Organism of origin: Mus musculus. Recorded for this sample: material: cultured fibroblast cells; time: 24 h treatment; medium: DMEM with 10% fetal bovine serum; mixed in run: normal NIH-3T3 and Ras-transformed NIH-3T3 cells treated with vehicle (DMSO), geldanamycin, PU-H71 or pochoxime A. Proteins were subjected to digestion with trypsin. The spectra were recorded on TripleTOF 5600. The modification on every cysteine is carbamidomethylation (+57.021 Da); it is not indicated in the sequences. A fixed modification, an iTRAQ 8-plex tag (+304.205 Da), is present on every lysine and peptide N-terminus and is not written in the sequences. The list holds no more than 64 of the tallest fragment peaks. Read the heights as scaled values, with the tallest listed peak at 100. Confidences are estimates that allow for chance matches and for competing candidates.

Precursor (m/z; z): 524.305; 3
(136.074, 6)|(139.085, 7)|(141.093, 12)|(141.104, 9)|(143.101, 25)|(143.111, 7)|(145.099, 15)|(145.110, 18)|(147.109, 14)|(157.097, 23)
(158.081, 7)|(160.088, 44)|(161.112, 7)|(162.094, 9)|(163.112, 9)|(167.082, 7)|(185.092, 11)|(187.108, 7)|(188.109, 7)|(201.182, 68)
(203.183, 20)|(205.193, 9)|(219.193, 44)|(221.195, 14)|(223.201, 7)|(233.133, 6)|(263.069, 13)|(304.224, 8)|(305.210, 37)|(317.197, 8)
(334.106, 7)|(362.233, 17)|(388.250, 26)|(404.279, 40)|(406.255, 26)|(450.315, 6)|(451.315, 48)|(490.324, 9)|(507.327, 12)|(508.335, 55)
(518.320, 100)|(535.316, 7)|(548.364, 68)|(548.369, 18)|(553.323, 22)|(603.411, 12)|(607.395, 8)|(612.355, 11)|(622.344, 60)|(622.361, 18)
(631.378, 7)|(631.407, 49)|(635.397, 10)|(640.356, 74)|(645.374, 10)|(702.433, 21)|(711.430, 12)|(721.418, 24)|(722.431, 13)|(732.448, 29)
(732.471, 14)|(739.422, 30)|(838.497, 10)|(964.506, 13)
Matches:
* VNLAM(ox)DVGK | 0.99
PTMs: oxidation on M5
Molecular formula: C54[13C]14H119N17[15N]2O20S
Calculated mass: 1569.9010 Da
Matched intensity: 30%
Bond coverage: 8 of 8
Protein match: Pyruvate kinase PKM (Pkm, P52480)
Location: 490-498
Precursor neutral mass: 1569.893 Da
Annotated peaks:
(136.074, 6) <?>|(139.085, 7) <?>|(141.093, 12) <?>|(141.104, 9) <?>|(143.101, 25) <?>|(143.111, 7) <?>|(145.099, 15) <?>|(145.110, 18) <?>|(147.109, 14) <?>|(157.097, 23) <?>
(158.081, 7) <?>|(160.088, 44) <?>|(161.112, 7) <?>|(162.094, 9) <?>|(163.112, 9) <?>|(167.082, 7) <?>|(185.092, 11) <?>|(187.108, 7) <?>|(188.109, 7) <?>|(201.182, 68) <?>
(203.183, 20) <?>|(205.193, 9) <?>|(219.193, 44) <?>|(221.195, 14) <?>|(223.201, 7) <?>|(233.133, 6) <?>|(263.069, 13) <?>|(304.224, 8) <?>|(305.210, 37) <whole tag>|(317.197, 8) <?>
(334.106, 7) <internal AM(ox)D>|(362.233, 17) <?>|(388.250, 26) <?>|(404.279, 40) <b1>|(406.255, 26) <?>|(450.315, 6) <?>|(451.315, 48) <y1>|(490.324, 9) <a2>|(507.327, 12) <?>|(508.335, 55) <y2>
(518.320, 100) <b2>|(535.316, 7) <?>|(548.364, 68) <?>|(548.369, 18) <?>|(553.323, 22) <?>|(603.411, 12) <a3>|(607.395, 8) <?>|(612.355, 11) <?>|(622.344, 60) <?>|(622.361, 18) <?>
(631.378, 7) <?>|(631.407, 49) <b3>|(635.397, 10) <?>|(640.356, 74) <?>|(645.374, 10) <?>|(702.433, 21) <b4>|(711.430, 12) <?>|(721.418, 24) <?>|(722.431, 13) <y4>|(732.448, 29) <?>
(732.471, 14) <?>|(739.422, 30) <?>|(838.497, 10) <?>|(964.506, 13) <b6>